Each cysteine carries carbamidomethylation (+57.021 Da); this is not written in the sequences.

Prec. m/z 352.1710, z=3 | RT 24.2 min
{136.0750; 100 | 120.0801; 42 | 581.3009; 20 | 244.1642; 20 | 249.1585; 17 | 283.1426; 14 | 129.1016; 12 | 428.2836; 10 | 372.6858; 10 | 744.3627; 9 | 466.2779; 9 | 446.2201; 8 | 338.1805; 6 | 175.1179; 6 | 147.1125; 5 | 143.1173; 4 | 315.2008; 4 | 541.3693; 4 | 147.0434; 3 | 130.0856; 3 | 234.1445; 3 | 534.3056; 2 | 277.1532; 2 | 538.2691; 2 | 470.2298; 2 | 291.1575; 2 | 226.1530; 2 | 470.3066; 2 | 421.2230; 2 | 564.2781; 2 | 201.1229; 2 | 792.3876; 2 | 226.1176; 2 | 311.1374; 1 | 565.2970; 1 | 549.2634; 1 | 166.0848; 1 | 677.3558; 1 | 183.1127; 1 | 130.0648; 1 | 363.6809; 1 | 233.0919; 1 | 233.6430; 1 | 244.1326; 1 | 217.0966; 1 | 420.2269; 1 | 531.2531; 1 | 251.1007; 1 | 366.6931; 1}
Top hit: YFYDKYR 99%
PTMs: none
Chemical formula: C52H67N11O13
Calculated mass: 1053.4920 Da
Precursor mass error: -0.8 ppm
Explained intensity: 66%
Bond coverage: 6 of 6
Neutral mass: 1053.491 Da
Explained peaks: 175.1179 y1; 338.1805 y2; 466.2779 y3; 233.6430 y3 2+; 581.3009 y4; 291.1575 y4 2+; 744.3627 y5; 372.6858 y5 2+; 446.2201 y6 2+; 311.1374 b2; 564.2781 y4-NH3; 363.6809 y5-H2O 2+; 283.1426 a2; 120.0801 Imm-F; 136.0750 Imm-Y

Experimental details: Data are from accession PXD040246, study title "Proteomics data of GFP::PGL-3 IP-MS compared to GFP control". The sample under study is from Caenorhabditis elegans. Recorded for this sample: material: embryos; treatment: heat stress (26 °C); extract: GFP-Trap immunoprecipitation. The sample was digested using trypsin. How were the spectra acquired? On Orbitrap Exploris 480, using HCD.